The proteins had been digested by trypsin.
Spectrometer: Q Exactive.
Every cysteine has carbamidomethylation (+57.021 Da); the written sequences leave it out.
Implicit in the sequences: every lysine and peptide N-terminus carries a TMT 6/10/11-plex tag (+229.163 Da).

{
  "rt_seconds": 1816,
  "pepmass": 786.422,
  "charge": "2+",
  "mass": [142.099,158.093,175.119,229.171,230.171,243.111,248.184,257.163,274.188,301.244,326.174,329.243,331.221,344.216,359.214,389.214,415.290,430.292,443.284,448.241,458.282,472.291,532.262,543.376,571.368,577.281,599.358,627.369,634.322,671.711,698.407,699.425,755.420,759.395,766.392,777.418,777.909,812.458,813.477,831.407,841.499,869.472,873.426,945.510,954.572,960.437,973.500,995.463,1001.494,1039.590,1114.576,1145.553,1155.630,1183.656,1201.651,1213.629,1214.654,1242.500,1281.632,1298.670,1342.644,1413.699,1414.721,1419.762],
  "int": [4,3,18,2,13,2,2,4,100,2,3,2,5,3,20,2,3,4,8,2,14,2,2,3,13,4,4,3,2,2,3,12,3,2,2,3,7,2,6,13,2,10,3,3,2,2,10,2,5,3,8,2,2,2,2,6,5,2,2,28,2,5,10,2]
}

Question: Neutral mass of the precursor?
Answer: 1570.829 Da, from (m/z − 1.00728) × 2.

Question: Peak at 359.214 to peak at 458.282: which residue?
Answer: Between the peaks lies a gap of 99.068, matching valine (V), for which the residue mass is 99.068.

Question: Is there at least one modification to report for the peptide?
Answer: No, none.

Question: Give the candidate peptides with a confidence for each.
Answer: EVIQNCPIDVR (confidence 99%)

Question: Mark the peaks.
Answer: 158.093: y1-NH3+; 175.119: y1+; 230.171: intact tag; 243.111: int. QN; 257.163: y2-NH3+; 274.188: y2+; 326.174: int. PID; 331.221: a1+; 359.214: b1+; 389.214: y3+; 430.292: a2+; 458.282: b2+; 543.376: a3+; 571.368: b3+; 599.358: y5+; 699.425: b4+; 759.395: y6+; 777.418: p-H2O++; 777.909: p-NH3++; 813.477: b5+; 873.426: y7+; 945.510: a6+; 973.500: b6+; 1001.494: y8+; 1114.576: y9+; 1183.656: b8+; 1213.629: y10+; 1281.632: b9-NH3+; 1298.670: b9+

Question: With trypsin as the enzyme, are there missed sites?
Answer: Missed cleavages: none.

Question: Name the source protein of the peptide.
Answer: Actin-related protein 3 (Actr3, Q99JY9), residues 302 to 312.

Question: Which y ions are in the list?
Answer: y1, y2, y3, y5, y6, y7, y8, y9 and y10.